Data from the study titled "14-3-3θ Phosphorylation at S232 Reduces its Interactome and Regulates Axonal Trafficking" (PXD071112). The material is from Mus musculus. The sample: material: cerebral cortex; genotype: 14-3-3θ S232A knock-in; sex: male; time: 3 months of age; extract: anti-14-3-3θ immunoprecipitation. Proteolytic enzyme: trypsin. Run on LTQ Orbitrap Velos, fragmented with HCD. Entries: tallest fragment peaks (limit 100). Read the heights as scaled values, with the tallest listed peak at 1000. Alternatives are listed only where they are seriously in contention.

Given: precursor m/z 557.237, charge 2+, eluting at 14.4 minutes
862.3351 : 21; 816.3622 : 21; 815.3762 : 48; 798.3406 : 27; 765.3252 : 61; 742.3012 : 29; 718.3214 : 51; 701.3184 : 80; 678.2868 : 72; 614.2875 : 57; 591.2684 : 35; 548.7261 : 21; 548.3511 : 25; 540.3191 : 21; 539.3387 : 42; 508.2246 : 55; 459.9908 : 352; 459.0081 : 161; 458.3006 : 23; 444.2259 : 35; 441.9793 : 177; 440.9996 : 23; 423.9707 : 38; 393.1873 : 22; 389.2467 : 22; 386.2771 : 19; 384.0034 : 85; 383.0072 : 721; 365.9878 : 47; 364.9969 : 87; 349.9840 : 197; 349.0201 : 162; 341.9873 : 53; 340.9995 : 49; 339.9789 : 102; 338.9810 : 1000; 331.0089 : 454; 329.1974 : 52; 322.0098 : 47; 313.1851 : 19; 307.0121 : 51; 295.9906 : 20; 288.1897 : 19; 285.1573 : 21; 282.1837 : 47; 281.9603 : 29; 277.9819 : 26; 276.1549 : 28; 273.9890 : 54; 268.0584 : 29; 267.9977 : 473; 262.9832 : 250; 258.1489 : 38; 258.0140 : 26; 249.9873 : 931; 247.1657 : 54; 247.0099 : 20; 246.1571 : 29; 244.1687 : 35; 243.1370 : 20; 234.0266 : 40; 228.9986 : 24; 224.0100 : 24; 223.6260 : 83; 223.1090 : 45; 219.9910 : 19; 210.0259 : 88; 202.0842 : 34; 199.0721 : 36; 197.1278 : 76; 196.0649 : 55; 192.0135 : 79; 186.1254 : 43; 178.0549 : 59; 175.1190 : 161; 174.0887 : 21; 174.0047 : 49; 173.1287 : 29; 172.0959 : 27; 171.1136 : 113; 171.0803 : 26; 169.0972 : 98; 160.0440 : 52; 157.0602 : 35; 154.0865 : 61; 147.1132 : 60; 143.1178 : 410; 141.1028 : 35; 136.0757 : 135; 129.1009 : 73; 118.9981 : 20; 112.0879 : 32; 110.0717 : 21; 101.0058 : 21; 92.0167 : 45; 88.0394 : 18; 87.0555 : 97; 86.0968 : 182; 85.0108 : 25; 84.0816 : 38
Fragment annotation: 175.1190 is y1 +R | 246.1571 is y2 +A | 393.1873 is y3 +M[Oxidation] | 508.2246 is y4 +D | 742.3012 is y6 +SM[Oxidation] | 171.1136 is b2 +GL | 285.1573 is b3 +N | 329.1974 is y3-CH4SO | 444.2259 is y4-CH4SO | 678.2868 is y6-CH4SO | 765.3252 is y7-CH4SO | 143.1178 is a2 | 548.7261 is precursor-NH3++ | 86.0968 is immonium L/I | 87.0555 is immonium N | 88.0394 is immonium D | 112.0879 is immonium R-NH3
Interpretation: GLNSSM[Oxidation]DM[Oxidation]AR - strong
Modified residues: oxidation on M6 and oxidation on M8 | Molecular formula: C41H72N14O18S2 | Calculated monoisotopic mass: 1112.4590 Da | Explained intensity: 15% | From protein: Ras/Rap GTPase-activating protein SynGAP (Syngap1, F6SEU4) | Protein positions: 776-785 | Neutral mass: 1112.459 Da | Order not shown by the fragments: G1-L2, S5-M6